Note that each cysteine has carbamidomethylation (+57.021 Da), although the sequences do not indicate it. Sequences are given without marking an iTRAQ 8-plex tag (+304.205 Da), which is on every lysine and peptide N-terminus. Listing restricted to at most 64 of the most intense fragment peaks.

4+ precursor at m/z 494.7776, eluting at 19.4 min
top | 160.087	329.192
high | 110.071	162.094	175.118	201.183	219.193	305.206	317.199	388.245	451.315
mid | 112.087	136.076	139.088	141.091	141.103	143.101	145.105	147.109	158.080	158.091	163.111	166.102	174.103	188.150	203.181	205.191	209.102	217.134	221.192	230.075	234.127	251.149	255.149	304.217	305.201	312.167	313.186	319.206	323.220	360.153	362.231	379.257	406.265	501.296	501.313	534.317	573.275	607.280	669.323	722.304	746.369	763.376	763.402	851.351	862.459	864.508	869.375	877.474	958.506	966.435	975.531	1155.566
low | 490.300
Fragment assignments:
mz,ion
110.071,imm(H)
406.265,b1
451.315,y1
501.296,y6++
534.317,b2
746.369,b4-NH3
763.376,b4
763.402,b11++
862.459,b5
864.508,y5
958.506,b6-NH3
975.531,b6
Sequences that fit:
- TQNDVLHAENVK	confident
Theoretical neutral mass: 1975.0948 Da; Mass error: -6.8 ppm; Explained intensity: 18%; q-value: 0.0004; Protein: Radixin (Rdx, P26043); Protein positions: 545-556; Residues whose order the peaks leave open: N3-D4, A8-V11

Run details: This one is from Mus musculus. Sample conditions: material: cultured fibroblast cells; time: 24 h treatment; medium: DMEM with 10% fetal bovine serum; mixed in run: normal NIH-3T3 and Ras-transformed NIH-3T3 cells treated with vehicle (DMSO), geldanamycin, PU-H71 or pochoxime A. The proteins had been digested by trypsin. Spectra from TripleTOF 5600.